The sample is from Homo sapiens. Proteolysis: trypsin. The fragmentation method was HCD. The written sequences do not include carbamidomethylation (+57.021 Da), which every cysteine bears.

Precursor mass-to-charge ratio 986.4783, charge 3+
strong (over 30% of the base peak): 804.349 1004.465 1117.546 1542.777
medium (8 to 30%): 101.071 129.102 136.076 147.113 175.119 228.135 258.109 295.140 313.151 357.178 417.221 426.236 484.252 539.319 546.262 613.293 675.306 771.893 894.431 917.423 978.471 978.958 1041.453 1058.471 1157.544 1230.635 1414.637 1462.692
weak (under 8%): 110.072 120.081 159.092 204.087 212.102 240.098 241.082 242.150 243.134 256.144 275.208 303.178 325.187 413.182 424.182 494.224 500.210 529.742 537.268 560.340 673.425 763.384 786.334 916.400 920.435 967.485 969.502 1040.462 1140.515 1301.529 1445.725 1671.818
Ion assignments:
m/z 101.071: imm Q
m/z 175.119: y1
m/z 228.135: b2
m/z 240.098: int(QE-H2O)
m/z 242.150: int(QL)
m/z 243.134: int(LE)
m/z 258.109: int(QE)
m/z 295.140: int(PSQ-H2O)
m/z 303.178: y2
m/z 313.151: int(PSQ)
m/z 357.178: int(VQE)
m/z 417.221: y3
m/z 426.236: int(PSQL)
m/z 484.252: b4
m/z 494.224: y8-NH3²⁺
m/z 500.210: int(NQQE)
m/z 539.319: int(PSQLI)
m/z 546.262: y4
m/z 613.293: b5
m/z 675.306: y5
m/z 763.384: y13-NH3²⁺
m/z 771.893: y13²⁺
m/z 786.334: y6-H2O
m/z 804.349: y6
m/z 916.400: b8
m/z 1004.465: y8
m/z 1040.462: b10-H2O
m/z 1041.453: b10-NH3
m/z 1058.471: b10
m/z 1117.546: y9
m/z 1140.515: b11-NH3
m/z 1157.544: b11
m/z 1230.635: y10
m/z 1414.637: b13
m/z 1445.725: y12
m/z 1542.777: y13
m/z 1671.818: y14
Best candidate: INQQESTDAAVQEPSQLISLEEENQR with an M+1 precursor
Est. probability: 90%
Also possible: none in contention
PTMs: none | Elemental formula: C121H198N36O50 | Share of listed intensity explained: 73% | From protein: Islet cell autoantigen 1 (ICA1, Q05084) | Organism: Homo sapiens | Observed mass: 2956.413 Da (M+1 peak) | Residues the ladder does not order: I1-N2, S6-D8, S15-Q16, S19-L20
Probable second peptide in the scan: WPEVDDDSIEDLGEVKK, 2+, precursor 987.47. Ions: y1 147.113, y2 275.208, b3 413.182, y5 560.340, y6 673.425, y13 1462.692